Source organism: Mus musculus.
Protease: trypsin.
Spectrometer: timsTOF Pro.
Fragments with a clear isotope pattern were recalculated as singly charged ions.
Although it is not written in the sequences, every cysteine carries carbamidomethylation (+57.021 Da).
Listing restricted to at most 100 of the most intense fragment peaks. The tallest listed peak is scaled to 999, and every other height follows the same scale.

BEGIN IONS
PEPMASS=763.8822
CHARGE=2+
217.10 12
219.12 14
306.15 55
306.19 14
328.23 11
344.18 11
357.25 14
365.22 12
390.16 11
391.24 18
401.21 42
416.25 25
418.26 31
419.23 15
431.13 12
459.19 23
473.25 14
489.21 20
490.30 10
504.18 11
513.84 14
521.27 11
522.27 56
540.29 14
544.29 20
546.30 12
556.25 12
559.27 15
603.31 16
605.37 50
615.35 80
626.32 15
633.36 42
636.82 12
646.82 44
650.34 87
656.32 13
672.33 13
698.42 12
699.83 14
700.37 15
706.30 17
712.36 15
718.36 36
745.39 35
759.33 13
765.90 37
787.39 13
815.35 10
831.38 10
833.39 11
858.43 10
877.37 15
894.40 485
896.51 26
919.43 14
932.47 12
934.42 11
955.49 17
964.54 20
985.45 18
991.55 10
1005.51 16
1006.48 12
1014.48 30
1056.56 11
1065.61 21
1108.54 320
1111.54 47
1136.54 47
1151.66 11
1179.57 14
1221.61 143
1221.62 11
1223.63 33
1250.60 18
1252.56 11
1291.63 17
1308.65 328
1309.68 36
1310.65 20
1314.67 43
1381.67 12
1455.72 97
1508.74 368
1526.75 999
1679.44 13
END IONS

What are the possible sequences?
AFSLK(hib)EDQMLMK, 90%

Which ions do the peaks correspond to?
306.15 b3, 391.24 y3, 401.21 b4-H2O, 419.23 b4, 522.27 y4, 544.29 int. SLK(hib)E, 605.37 a5, 615.35 b5-H2O, 633.36 b5, 650.34 y5, 877.37 y7-NH3, 894.40 y7, 1108.54 y8, 1136.54 b9, 1221.62 y9, 1291.63 y10-NH3, 1308.65 y10, 1455.72 y11, 1526.75 p

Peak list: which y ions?
y3, y4, y5, y7, y8, y9, y10 and y11.

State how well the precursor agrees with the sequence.
Computed m/z 763.8833, giving -1.4 ppm error.